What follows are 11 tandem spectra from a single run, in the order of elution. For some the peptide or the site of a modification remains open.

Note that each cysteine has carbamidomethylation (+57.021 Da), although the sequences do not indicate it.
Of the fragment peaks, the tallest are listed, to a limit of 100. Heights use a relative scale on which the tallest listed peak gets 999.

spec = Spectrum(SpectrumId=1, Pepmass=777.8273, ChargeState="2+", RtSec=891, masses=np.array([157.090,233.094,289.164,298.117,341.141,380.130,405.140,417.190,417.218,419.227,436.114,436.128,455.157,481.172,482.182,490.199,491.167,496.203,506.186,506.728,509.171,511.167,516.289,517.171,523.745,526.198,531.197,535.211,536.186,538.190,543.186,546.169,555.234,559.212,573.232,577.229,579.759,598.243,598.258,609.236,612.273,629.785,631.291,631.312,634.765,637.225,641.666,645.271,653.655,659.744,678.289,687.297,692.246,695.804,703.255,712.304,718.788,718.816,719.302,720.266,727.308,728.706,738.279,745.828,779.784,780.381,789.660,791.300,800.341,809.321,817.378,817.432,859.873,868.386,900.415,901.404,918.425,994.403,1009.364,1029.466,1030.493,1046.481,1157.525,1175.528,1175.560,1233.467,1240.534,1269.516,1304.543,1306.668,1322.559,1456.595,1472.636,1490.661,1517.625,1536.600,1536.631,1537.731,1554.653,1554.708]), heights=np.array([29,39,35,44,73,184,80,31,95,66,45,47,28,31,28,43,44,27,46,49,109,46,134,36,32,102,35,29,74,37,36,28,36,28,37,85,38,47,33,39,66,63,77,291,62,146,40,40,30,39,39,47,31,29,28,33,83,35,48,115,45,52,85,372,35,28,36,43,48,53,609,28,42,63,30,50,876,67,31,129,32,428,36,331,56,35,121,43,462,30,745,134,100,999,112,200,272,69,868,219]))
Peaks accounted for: b2 = 233.094, y2 = 289.164, b3 = 380.130, internal-M[+15.9949]EQ = 405.140, y3 = 417.218, b4-H2O = 491.167, b4 = 509.171, y4 = 516.289, y9^2+ = 523.745, internal-MM[+15.9949]EQ = 536.186, b5-CH4SO = 573.232, y10-NH3^2+ = 579.759, a5 = 609.236, y5 = 631.312, b5 = 637.225, y12-NH3^2+ = 718.788, b6-H2O = 720.266, y12^2+ = 727.308, b6 = 738.279, prec-CH4SO^2+ = 745.828, b7-H2O = 791.300, y7-NH3 = 800.341, b7 = 809.321, y7 = 817.378, y8-H2O = 900.415, y8-NH3 = 901.404, y8 = 918.425, y9-NH3 = 1029.466, y9 = 1046.481, y10-H2O = 1157.525, y10 = 1175.528, y11-H2O = 1304.543, y11 = 1322.559, prec = 1554.653
First choice: TMM[+15.9949]EQTADDVQNR [0.99]
Chemical formula: C59H99N19O26S2 | Explained intensity: 59% | Backbone bonds with an ion: 11 of 12 | Order not shown by the fragments: N12-R13

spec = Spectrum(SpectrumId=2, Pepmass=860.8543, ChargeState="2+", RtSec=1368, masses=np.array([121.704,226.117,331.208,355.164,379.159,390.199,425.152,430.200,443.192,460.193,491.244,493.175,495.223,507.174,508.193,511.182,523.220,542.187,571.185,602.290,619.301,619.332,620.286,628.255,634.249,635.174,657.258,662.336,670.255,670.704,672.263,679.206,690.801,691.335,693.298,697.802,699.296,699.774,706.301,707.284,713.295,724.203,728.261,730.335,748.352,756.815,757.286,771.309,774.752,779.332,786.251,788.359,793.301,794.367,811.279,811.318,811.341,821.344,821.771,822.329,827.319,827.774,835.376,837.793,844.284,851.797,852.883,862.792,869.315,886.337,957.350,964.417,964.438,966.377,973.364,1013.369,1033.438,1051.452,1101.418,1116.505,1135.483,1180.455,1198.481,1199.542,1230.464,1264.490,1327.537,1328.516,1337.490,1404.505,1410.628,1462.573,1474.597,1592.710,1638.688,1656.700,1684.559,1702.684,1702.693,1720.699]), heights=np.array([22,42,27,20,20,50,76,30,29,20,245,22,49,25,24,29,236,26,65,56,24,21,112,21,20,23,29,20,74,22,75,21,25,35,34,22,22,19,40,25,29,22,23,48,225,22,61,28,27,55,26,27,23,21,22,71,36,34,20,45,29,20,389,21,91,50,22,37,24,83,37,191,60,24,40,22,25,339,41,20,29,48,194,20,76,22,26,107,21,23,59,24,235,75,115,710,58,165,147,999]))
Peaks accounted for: y3 = 390.199, y4 = 491.244, a4 = 495.223, internal-FEM[+15.9949]S = 511.182, b4 = 523.220, internal-M[+15.9949]FEM[+15.9949] = 571.185, y5 = 620.286, b5 = 670.255, y7-H2O = 730.335, y7 = 748.352, b6 = 757.286, y14^2+ = 811.318, b7-CH4SO = 822.329, y8 = 835.376, b7 = 886.337, y9 = 964.417, b8 = 973.364, y10-H2O = 1033.438, y10 = 1051.452, b10 = 1101.418, y11 = 1198.481, b11 = 1230.464, y12 = 1327.537, y13 = 1474.597, prec = 1720.699
First choice: VM[+15.9949]FEM[+15.9949]SESGAETQDK [0.99]
Chemical formula: C69H109N17O30S2 | Explained intensity: 54% | Backbone bonds with an ion: 11 of 14 | Order not shown by the fragments: G9-A10, Q13-K15

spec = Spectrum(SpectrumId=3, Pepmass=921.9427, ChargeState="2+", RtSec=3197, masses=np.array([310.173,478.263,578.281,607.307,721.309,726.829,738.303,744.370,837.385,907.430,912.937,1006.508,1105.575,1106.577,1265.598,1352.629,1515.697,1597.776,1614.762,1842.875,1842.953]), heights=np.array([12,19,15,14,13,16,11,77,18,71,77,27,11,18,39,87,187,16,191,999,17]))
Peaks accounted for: b3-H2O = 310.173, y4 = 478.263, b5 = 578.281, y5 = 607.307, b12^2+ = 726.829, b6 = 738.303, y6 = 744.370, b7 = 837.385, y7 = 907.430, prec-H2O^2+ = 912.937, y8 = 1006.508, y9 = 1105.575, y10 = 1265.598, y11 = 1352.629, y12 = 1515.697, y13 = 1614.762, prec = 1842.875
First choice: EVVYSCVVYHESMIK [0.99]
Chemical formula: C82H127N19O25S2 | Explained intensity: 97% | Backbone bonds with an ion: 11 of 14 | Order not shown by the fragments: E1-V2, M13-K15

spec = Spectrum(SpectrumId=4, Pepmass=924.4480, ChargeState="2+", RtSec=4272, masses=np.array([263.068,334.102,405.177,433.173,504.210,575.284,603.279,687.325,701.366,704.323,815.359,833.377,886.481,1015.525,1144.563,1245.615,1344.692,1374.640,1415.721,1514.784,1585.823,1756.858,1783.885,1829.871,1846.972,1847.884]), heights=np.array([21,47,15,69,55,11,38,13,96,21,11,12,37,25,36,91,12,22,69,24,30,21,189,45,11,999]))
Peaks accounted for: y5 = 603.279, y6 = 704.323, y7-H2O = 815.359, y7 = 833.377, b8 = 886.481, b9 = 1015.525, b10 = 1144.563, b11 = 1245.615, prec = 1847.884
First choice: DIKSISEIEETGDHFK [0.90]
Chemical formula: C80H126N20O30 | Explained intensity: 63% | Backbone bonds with an ion: 4 of 15 | Order not shown by the fragments: D1-I8, G12-K16

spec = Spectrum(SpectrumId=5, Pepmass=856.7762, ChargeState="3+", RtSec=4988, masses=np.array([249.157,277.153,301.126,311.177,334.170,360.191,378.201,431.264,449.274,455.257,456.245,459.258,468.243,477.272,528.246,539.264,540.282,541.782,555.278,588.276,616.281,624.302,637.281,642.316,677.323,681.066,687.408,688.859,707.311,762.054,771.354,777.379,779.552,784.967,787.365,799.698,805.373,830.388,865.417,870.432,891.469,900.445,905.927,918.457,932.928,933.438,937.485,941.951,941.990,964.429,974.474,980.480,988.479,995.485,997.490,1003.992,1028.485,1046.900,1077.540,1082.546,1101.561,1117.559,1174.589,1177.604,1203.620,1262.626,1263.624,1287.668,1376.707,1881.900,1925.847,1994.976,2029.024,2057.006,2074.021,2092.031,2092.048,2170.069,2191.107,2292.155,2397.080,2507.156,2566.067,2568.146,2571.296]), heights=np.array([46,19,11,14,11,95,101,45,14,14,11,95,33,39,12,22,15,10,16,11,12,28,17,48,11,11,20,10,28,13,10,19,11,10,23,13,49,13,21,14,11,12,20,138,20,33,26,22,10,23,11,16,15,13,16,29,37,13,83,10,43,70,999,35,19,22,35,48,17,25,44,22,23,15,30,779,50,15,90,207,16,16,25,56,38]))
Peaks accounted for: a2 = 249.157, b2 = 277.153, internal-HY = 301.126, b3-H2O = 360.191, b3 = 378.201, a4 = 449.274, b4-H2O = 459.258, internal-PIAAD = 468.243, b4 = 477.272, internal-PPGEF = 528.246, y9^2+ = 539.264, internal-PIAADS = 555.278, b6 = 687.408, y6-NH3 = 777.379, y16^2+ = 905.927, y17-NH3^2+ = 932.928, y17-NH3^2+ iso1 = 933.438, y8 = 980.480, y9 = 1077.540, y10 = 1174.589, b12-H2O = 1263.624, y11 = 1287.668, b13-H2O = 1376.707, y17 = 1881.900, y18 = 1994.976, y19-H2O = 2074.021, y19 = 2092.031, y20 = 2191.107, y21 = 2292.155
First choice: YLTVPIAADSSYIPPGEFLSHYK [0.99]
Chemical formula: C122H178N26O35 | Explained intensity: 69% | Backbone bonds with an ion: 10 of 22 | Order not shown by the fragments: Y1-L2, A8-Y12, G16-K23

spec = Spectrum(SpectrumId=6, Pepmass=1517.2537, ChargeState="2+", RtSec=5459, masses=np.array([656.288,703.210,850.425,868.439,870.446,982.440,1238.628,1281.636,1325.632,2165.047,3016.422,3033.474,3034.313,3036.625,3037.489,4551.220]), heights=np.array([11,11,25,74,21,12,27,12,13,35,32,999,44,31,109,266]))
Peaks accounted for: b6 = 656.288, b8-H2O = 850.425, b8 = 868.439, y7 = 870.446, b12 = 1325.632, prec = 3033.474
First choice: DNLDTPVIPSCIPVCGQPTVYLSGFQR [0.60]

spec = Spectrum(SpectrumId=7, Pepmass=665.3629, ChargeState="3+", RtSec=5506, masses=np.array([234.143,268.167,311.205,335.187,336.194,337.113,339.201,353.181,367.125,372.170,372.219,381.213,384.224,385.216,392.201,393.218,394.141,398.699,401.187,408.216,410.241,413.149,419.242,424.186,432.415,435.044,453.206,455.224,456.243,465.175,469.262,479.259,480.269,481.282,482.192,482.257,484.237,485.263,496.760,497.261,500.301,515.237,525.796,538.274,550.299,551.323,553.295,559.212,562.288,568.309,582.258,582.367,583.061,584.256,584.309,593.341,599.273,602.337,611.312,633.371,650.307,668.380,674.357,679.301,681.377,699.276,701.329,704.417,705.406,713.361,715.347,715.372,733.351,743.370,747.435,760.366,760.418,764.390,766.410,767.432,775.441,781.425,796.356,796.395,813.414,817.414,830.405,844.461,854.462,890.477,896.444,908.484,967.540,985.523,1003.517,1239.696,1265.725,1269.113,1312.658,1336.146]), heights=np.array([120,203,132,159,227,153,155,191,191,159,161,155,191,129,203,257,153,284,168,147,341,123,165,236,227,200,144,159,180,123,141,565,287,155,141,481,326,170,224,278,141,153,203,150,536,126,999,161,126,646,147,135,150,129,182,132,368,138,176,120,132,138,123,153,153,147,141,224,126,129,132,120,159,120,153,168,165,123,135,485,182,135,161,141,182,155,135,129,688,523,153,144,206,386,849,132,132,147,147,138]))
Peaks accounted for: y2 = 234.143, y3 = 335.187, y7^2+ = 384.224, y4 = 482.257, y10-H2O^2+ = 525.796, y5 = 553.295, b6-NH3 = 582.258, b6 = 599.273, y7 = 767.432, b8-NH3 = 796.395, b8 = 813.414, y8 = 854.462, b9-H2O = 908.484, y9 = 967.540
First choice: VENANALTITLSTLAFTSK [0.99]
Chemical formula: C88H148N22O30 | Explained intensity: 21% | Backbone bonds with an ion: 9 of 18 | Order not shown by the fragments: V1-A6, L7-T8, I9-T10, T13-L14, S18-K19

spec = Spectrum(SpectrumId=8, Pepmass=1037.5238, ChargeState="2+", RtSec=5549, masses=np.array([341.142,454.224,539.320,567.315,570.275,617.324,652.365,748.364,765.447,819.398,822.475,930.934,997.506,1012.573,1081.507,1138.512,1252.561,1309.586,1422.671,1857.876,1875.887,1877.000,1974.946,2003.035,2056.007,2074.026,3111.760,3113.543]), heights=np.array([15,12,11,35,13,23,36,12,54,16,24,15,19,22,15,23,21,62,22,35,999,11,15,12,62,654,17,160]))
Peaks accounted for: internal-PGAD = 341.142, internal-PGADLI = 567.315, y5 = 617.324, b7 = 652.365, y6 = 748.364, b8 = 765.447, y7 = 819.398, b9 = 822.475, y9 = 1081.507, y10 = 1138.512, y11 = 1252.561, y12 = 1309.586, y13 = 1422.671, y18-H2O = 1857.876, y18 = 1875.887, y19 = 1974.946, prec = 2074.026
First choice: VVPGADLIGNGFDAMAEELR [0.99]
Chemical formula: C90H144N24O30S | Explained intensity: 85% | Backbone bonds with an ion: 10 of 19 | Order not shown by the fragments: P3-L7, F12-D13, A16-R20

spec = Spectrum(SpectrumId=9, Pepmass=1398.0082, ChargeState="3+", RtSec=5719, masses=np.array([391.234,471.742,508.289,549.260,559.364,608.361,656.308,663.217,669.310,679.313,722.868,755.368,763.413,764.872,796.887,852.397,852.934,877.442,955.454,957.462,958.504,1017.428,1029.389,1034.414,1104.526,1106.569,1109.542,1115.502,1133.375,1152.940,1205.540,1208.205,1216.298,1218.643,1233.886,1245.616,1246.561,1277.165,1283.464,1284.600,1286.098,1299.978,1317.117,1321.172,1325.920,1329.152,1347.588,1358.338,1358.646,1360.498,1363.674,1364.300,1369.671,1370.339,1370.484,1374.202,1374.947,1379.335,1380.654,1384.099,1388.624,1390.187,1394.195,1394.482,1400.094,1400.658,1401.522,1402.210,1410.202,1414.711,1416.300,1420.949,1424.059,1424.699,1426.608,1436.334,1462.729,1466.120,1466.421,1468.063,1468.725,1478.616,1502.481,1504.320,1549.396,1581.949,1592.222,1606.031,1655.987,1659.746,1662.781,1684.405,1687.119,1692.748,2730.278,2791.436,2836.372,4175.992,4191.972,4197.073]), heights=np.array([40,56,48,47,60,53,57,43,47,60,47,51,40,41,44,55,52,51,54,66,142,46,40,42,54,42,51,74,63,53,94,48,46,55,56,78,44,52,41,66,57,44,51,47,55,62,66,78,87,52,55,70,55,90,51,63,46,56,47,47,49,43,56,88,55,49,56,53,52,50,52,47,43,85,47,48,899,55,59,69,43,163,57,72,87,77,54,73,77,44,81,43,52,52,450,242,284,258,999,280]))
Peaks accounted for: y4 = 508.289, b6 = 656.308, y12-H2O^2+ = 722.868, b7 = 755.368, y14^2+ = 852.934, y8 = 958.504, y25-NH3^2+ = 1410.202, y12 = 1462.729, b25 = 2730.278, y25 = 2836.372
First choice: VPVCEAVQCAELPTVVNGETNGYLEPPYFYSTVIGYR [0.60]

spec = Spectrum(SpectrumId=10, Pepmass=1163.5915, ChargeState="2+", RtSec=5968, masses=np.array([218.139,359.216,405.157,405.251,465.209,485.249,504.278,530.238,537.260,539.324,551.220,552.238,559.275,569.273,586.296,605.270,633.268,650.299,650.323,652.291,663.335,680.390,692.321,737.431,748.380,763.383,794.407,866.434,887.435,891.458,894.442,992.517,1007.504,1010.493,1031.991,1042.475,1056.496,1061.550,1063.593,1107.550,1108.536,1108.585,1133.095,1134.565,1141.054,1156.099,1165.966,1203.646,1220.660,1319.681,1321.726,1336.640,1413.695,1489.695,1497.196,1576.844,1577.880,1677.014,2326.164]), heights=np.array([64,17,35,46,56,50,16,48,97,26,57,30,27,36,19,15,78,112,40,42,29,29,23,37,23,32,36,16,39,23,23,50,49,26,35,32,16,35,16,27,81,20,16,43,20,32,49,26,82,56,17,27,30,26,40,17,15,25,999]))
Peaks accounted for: b4 = 465.209, b6-CH4SO = 586.296, b6-NH3 = 633.268, b6 = 650.299, y8 = 891.458, b9 = 1007.504, y10 = 1107.550, y12 = 1319.681
First choice: VFAM[+15.9949]ANPFIVISEDVLCSAVK [0.90]
Chemical formula: C105H168N24O31S2 | Explained intensity: 13% | Backbone bonds with an ion: 5 of 20 | Order not shown by the fragments: V1-M4, A5-N6, P7-I9, V10-I11, S12-E13, D14-K21

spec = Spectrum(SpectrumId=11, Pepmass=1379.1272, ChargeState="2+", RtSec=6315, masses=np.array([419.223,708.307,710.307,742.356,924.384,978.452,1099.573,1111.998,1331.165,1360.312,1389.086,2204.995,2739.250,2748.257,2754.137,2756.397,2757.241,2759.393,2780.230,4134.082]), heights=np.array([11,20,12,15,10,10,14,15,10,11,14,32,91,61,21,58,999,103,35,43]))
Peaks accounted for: b6 = 708.307, b8 = 924.384, prec = 2757.241
First choice: ACIEYASENADFIGNTLFYNM[+15.9949]IGK [0.60]

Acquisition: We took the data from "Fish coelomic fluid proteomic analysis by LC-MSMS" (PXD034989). Digestion was done with trypsin. The spectra were recorded on timsTOF Pro.